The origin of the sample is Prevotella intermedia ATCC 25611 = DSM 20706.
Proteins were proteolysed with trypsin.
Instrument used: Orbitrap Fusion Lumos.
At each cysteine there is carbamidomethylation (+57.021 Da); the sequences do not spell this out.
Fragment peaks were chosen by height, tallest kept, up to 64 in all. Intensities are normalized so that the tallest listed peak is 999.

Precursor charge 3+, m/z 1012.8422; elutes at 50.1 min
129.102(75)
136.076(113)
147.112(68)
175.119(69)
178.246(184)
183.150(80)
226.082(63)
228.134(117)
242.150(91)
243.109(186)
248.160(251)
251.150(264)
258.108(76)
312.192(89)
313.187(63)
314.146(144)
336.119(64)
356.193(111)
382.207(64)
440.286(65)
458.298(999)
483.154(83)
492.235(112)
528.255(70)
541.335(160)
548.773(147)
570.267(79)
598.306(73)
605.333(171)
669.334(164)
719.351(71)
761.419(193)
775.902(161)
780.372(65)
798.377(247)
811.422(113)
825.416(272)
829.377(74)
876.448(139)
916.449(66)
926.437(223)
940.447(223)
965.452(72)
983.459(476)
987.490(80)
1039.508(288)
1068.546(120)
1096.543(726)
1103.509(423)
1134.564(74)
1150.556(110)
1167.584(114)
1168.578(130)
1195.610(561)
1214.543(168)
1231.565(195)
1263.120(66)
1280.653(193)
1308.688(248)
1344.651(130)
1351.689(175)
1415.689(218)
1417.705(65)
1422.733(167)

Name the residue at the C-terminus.
Residue: lysine (K).

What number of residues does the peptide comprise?
The peptide is 27 residues long.

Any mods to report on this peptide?
Yes. Modification entry: oxidation on M23.

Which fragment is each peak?
* 147.112 = y1 +K
* 248.160 = y2 +T
* 458.298 = y4 +PL
* 605.333 = y5 +M(ox)
* 825.416 = y7 +GY
* 940.447 = y8 +D
* 1103.509 = y9 +Y
* 1231.565 = y10 +Q
* 1344.651 = y11 +L
* 1415.689 = y12 +A
* 251.150 = b2 +LH
* 570.267 = b5 +GFD
* 669.334 = b6 +V
* 798.377 = b7 +E
* 926.437 = b8 +Q
* 983.459 = b9 +G
* 492.235 = b9++
* 1096.543 = b10 +L
* 548.773 = b10++
* 1195.610 = b11 +V
* 598.306 = b11++
* 1308.688 = b12 +L
* 1422.733 = b13 +N
* 775.902 = b14++ +Q
* 811.422 = b15++ +A
* 129.102 = y1-H2O
* 440.286 = y4-H2O
* 541.335 = y5-CH4SO
* 761.419 = y7-CH4SO
* 876.448 = y8-CH4SO
* 1039.508 = y9-CH4SO
* 1214.543 = y10-NH3
* 1280.653 = y11-CH4SO
* 1351.689 = y12-CH4SO
* 780.372 = b7-H2O
* 965.452 = b9-H2O
* 1068.546 = a10
* 228.134 = int LN
* 242.150 = int LQ
* 243.109 = int NQ
* 258.108 = int EQ
* 312.192 = int PLT
* 313.187 = int ALQ
* 314.146 = int NQA
* 336.119 = int YDG
* 356.193 = int LNQ
* 483.154 = int DGYM(ox)
* 136.076 = immonium Y

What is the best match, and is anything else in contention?
LHGFDVEQGLVLNQAALQYDGYM(ox)PLTK
Confidence in the match: firm, 99%
Also possible: none

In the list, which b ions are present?
b2, b5, b6, b7, b8, b9, b10, b11, b12, b13, b14 and b15.

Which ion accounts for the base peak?
m/z 458.298 is y4: the last 4 residues (PLTK), charge 1+.